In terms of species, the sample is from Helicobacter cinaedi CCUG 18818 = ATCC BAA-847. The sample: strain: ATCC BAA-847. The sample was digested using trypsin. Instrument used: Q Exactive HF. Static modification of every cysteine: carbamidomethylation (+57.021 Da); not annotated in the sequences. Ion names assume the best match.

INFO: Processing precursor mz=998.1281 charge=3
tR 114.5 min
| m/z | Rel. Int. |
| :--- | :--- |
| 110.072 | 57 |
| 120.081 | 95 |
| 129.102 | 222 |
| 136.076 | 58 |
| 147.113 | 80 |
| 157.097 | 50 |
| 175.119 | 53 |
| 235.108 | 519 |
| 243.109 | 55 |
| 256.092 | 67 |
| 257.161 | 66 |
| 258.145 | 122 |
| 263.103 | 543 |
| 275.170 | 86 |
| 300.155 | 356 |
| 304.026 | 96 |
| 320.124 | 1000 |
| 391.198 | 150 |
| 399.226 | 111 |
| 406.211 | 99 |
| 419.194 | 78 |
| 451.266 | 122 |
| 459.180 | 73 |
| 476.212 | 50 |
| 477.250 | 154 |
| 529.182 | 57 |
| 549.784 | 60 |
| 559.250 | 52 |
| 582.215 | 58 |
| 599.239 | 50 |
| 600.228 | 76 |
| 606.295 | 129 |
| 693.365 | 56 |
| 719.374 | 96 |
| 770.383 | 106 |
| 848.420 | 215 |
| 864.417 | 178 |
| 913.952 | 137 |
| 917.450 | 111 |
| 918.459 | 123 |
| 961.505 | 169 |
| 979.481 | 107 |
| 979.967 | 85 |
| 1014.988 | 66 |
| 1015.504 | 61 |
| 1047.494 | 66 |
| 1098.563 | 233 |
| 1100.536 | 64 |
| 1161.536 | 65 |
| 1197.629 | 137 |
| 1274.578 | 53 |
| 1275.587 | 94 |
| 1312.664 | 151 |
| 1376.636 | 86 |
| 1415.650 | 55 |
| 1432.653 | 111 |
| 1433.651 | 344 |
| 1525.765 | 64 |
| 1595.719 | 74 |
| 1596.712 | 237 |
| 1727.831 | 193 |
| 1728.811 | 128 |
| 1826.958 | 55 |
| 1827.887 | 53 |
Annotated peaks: 147.113 (y1), 275.170 (y2), 406.211 (y3), 477.250 (y4), 606.295 (y5), 719.374 (y6), 848.420 (y7), 961.505 (y8), 1098.563 (y9), 549.784 (y9²⁺), 1197.629 (y10), 1312.664 (y11), 1525.765 (y13), 1727.831 (y15), 864.417 (y15²⁺), 913.952 (y16²⁺), 979.481 (y17²⁺), 1014.988 (y18²⁺), 1100.536 (y20²⁺), 263.103 (b2), 320.124 (b3), 419.194 (b4), 476.212 (b5), 129.102 (y1-H2O), 257.161 (y2-H2O), 258.145 (y2-NH3), 559.250 (b6-H2O), 235.108 (a2), 391.198 (a4), 157.097 (internal GV), 243.109 (internal GNA), 110.072 (imm H), 120.081 (imm F)
Suggested sequence: DFGVGTDTGNAMVSDNVDVHIELEAMQK
Estimated confidence: 0.99
PTMs: none
Molecular formula: C125H198N34O47S2
Calculated monoisotopic mass: 2991.3590 Da
Precursor mass error: +1.2 ppm
Intensity explained: 64%
Cleavages seen: 21 of 27
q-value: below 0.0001
Taxon: Helicobacter cinaedi
Order not fixed by the main ion series: D1-F2, T6-T8, G9-N10, S14-D15, N16-V17